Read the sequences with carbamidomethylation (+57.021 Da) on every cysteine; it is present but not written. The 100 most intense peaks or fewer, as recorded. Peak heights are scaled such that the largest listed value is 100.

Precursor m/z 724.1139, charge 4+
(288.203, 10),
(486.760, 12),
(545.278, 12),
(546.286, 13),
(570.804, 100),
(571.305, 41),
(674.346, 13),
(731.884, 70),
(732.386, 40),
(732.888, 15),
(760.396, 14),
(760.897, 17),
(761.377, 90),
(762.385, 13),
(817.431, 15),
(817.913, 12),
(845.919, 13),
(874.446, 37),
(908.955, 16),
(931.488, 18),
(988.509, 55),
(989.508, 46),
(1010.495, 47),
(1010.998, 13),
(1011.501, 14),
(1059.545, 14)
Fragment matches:
288.203 → y2
546.286 → y4
674.346 → y5
761.377 → y6
931.488 → y8
988.509 → y9
1059.545 → y10
486.760 → b9²⁺
570.804 → b11²⁺
731.884 → b14²⁺
760.396 → b15²⁺
545.278 → b17³⁺
845.919 → b18²⁺
1010.495 → b23²⁺
908.955 → b20-H2O²⁺
571.305 → b11²⁺ 13C
732.386 → b14²⁺ 13C
732.888 → b14²⁺ 13C2
760.897 → b15²⁺ 13C
762.385 → y6 13C
989.508 → y9 13C
1010.998 → b23²⁺ 13C
1011.501 → b23²⁺ 13C2
Best hit: RHGEAPAPRPAPPQGGGGGSAGGLSQEELR (90%)
Monoisotopic mass: 2892.4339 Da
Precursor error: -2.6 ppm
Bonds covered: 14 of 29
From protein: Translation initiation factor IF-2 (infB, Q9AC25)
Position in protein: 68-97
Measured neutral mass: 2892.426 Da
Stretches of unproven order: R1-R9, P10-A11, P12-Q14, G19-S20, L29-R30

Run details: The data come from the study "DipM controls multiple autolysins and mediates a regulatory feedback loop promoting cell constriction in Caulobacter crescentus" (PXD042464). The biological material was derived from Caulobacter vibrioides. Experimental condition: strain: NA1000 derivative; material: cells; extract: anti-FLAG co-immunoprecipitation after formaldehyde crosslinking. The protease here was trypsin. The measurements used Q Exactive Plus as the mass spectrometer and HCD for fragmentation.